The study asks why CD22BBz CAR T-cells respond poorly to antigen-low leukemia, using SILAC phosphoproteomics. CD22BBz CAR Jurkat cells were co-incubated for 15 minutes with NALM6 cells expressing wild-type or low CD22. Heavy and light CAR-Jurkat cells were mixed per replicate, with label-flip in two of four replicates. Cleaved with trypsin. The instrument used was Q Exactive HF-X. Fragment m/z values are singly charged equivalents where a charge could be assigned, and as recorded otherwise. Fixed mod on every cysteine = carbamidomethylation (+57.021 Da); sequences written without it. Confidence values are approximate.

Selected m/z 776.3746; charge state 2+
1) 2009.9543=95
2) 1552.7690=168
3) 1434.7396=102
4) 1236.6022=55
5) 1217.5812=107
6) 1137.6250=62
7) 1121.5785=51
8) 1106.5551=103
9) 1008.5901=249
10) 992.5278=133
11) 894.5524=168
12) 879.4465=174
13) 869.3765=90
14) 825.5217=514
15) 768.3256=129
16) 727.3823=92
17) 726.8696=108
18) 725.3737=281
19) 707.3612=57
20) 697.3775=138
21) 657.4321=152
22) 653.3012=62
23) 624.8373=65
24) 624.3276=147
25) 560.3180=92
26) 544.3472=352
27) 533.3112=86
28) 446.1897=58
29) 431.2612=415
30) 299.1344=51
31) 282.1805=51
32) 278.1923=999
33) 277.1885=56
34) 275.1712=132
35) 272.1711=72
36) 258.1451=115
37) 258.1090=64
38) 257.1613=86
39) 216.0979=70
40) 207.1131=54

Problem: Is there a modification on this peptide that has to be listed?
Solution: Yes. Reportable: phosphorylation on S6.

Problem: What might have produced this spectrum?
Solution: TSQENS[Phospho]PALLGVQK (0.99)

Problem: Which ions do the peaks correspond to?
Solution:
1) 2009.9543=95 n/a
2) 1552.7690=168 n/a
3) 1434.7396=102 n/a
4) 1236.6022=55 n/a
5) 1217.5812=107 y11-H2O
6) 1137.6250=62 y11-H3PO4
7) 1121.5785=51 n/a
8) 1106.5551=103 y10
9) 1008.5901=249 y10-H3PO4
10) 992.5278=133 y9
11) 894.5524=168 y9-H3PO4
12) 879.4465=174 n/a
13) 869.3765=90 n/a
14) 825.5217=514 y8
15) 768.3256=129 n/a
16) 727.3823=92 prec-H3PO4^2+
17) 726.8696=108 n/a
18) 725.3737=281 n/a
19) 707.3612=57 n/a
20) 697.3775=138 n/a
21) 657.4321=152 y6
22) 653.3012=62 n/a
23) 624.8373=65 n/a
24) 624.3276=147 n/a
25) 560.3180=92 n/a
26) 544.3472=352 y5
27) 533.3112=86 n/a
28) 446.1897=58 b4
29) 431.2612=415 y4
30) 299.1344=51 b3-H2O
31) 282.1805=51 PAL internal
32) 278.1923=999 n/a
33) 277.1885=56 n/a
34) 275.1712=132 y2
35) 272.1711=72 n/a
36) 258.1451=115 y2-NH3
37) 258.1090=64 QE internal
38) 257.1613=86 y2-H2O
39) 216.0979=70 SQ internal
40) 207.1131=54 n/a

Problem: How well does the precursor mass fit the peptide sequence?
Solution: The theoretical m/z is 776.3744, which gives an error of +0.3 ppm.

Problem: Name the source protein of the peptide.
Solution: Ankyrin repeat and KH domain-containing protein 1 (ANKHD1, Q8IWZ3), residues 735 to 748.